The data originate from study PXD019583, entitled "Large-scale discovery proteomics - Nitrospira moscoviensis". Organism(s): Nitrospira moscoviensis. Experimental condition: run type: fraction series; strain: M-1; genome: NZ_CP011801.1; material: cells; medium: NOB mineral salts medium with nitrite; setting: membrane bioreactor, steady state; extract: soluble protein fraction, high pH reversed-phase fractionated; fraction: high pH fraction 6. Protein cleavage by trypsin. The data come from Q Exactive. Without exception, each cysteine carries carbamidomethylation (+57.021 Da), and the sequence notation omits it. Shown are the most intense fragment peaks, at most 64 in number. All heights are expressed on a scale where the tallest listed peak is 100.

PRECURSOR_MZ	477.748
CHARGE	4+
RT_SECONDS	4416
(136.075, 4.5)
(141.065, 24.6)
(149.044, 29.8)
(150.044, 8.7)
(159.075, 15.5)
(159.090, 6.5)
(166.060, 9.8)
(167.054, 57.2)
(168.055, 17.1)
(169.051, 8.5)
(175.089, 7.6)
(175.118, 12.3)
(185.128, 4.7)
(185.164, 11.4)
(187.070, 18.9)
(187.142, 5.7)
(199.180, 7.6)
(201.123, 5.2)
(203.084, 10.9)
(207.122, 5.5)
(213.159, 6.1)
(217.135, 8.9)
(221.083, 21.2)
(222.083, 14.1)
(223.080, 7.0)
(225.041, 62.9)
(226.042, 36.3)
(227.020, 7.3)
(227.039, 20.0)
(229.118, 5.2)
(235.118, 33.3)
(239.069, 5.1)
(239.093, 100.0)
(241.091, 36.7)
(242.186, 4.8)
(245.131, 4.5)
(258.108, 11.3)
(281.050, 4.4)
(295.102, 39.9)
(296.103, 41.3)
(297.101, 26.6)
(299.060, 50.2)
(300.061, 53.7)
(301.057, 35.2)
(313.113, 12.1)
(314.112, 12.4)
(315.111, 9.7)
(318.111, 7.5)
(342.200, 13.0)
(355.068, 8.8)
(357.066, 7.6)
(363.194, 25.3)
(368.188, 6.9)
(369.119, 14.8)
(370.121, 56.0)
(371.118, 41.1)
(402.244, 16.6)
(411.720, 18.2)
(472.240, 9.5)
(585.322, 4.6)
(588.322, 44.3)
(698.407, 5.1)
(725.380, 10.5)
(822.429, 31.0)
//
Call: ADAMLLDLKDPHWLNR, 0.90
Molecular formula: C85H134N24O24S; Matched intensity: 17%; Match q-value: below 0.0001; Source protein: HEAT repeat domain-containing protein (NITMOv2_4495, A0A0K2GJ17); Species: Nitrospira moscoviensis; Measured neutral mass: 1906.963 Da; Order not shown by the fragments: A1-D2, M4-D10, L14-N15
Annotation:
588.322  y4+
822.429  y6+
363.194  y5++
187.070  b2+
411.720  y6++
402.244  y3+
159.075  a2+
175.118  y1+
258.108  b3+
725.380  y5+
159.090  immonium W